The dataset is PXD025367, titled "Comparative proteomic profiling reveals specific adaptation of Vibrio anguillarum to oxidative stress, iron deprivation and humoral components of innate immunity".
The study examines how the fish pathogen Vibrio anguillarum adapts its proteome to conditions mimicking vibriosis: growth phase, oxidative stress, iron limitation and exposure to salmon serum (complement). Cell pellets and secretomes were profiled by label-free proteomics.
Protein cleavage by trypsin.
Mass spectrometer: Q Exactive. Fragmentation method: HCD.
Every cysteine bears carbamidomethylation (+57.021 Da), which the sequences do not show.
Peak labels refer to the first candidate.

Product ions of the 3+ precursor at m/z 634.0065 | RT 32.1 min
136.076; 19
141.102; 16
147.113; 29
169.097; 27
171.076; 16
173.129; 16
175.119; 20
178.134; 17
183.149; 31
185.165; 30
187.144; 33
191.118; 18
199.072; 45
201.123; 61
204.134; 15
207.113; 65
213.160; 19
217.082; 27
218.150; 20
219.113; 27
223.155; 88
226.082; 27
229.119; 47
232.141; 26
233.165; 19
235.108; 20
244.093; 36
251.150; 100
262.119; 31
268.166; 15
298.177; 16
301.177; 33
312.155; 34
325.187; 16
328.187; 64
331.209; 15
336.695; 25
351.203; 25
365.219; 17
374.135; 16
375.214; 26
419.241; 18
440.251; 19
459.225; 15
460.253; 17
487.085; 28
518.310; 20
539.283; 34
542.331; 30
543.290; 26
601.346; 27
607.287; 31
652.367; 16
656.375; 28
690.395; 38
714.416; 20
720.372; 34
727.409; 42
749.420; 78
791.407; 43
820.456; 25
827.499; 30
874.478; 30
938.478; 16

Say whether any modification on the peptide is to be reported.
Negative.

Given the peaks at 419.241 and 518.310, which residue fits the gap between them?
Difference 99.069, in line with valine (V) (residue mass 99.068).

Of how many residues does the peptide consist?
Peptide length = 18 residues.

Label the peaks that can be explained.
251.150 (b2+) | 223.155 (a2+) | 749.420 (y7+) | 201.123 (y2-NH3+) | 690.395 (b7+) | 539.283 (y5+) | 301.177 (b6-H2O++) | 147.113 (y1+) | 601.346 (b6-H2O+) | 375.214 (y7++) | 336.695 (b7-H2O++) | 820.456 (y8+) | 518.310 (b5+) | 218.150 (y2+) | 440.251 (int PAVTA) | 419.241 (b4+) | 365.219 (y3+) | 298.177 (int PLS) | 652.367 (y6+) | 268.166 (int PAV)

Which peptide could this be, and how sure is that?
HIPAVTAFNEAPLSSFAK
ID confidence: 99%

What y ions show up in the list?
y1, y2, y3, y5, y6, y7 and y8.

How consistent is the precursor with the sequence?
Error +4.5 ppm vs. calculated m/z 634.0036.

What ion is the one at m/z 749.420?
m/z 749.420 is labelled y7+, which refers to the last 7 residues (PLSSFAK), charge 1+.

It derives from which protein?
TolB (EAY07_14605, A0AAW4ADL2), residues 558 to 575.